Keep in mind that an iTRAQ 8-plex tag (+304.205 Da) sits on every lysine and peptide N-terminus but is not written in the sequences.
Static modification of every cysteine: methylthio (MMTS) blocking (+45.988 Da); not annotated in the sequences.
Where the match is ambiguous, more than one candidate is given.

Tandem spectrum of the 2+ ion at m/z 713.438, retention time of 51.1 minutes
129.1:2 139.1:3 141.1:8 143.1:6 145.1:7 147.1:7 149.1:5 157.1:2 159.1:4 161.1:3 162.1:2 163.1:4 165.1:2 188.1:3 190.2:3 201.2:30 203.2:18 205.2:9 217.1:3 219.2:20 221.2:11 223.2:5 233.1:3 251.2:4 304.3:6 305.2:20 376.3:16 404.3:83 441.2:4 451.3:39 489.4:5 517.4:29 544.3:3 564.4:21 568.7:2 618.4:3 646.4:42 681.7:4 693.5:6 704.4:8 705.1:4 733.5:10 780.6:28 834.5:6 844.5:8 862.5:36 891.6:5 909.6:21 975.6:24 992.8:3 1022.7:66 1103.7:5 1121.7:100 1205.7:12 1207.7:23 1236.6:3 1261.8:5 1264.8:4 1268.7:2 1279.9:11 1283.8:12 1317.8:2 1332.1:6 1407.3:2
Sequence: VLESEIK - 0.95
Elemental formula: C50[13C]14H112N14[15N]2O19
Theoretical neutral mass: 1424.8700 Da
Explained intensity: 54%
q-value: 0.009
Fragment assignments: a(1) 376.3; b(1) 404.3; y(1) 451.3; a(2) 489.4; b(2) 517.4; y(2) 564.4; a(3) 618.4; b(3) 646.4; y(3) 693.5; precursor-H2O++ 704.4; b(4) 733.5; y(4) 780.6; a(5) 834.5; b(5)-H2O 844.5; b(5) 862.5; y(5)-H2O 891.6; y(5) 909.6; b(6) 975.6; y(6) 1022.7

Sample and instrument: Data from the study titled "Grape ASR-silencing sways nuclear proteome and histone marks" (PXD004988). Organism(s): Vitis vinifera. The study examines how RNAi knockdown of the grape ASR gene VvMSA affects the nuclear proteome of embryogenic cells. Nuclear proteins from wild-type and VvMSA-RNAi cells, four biological replicates each, were split into three sequential extraction fractions. Each fraction set was compared by iTRAQ 8-plex after SCX peptide fractionation. Protease used: trypsin. The data come from LTQ Orbitrap Velos. Fragments were measured at unit resolution, so match them within 0.5 m/z.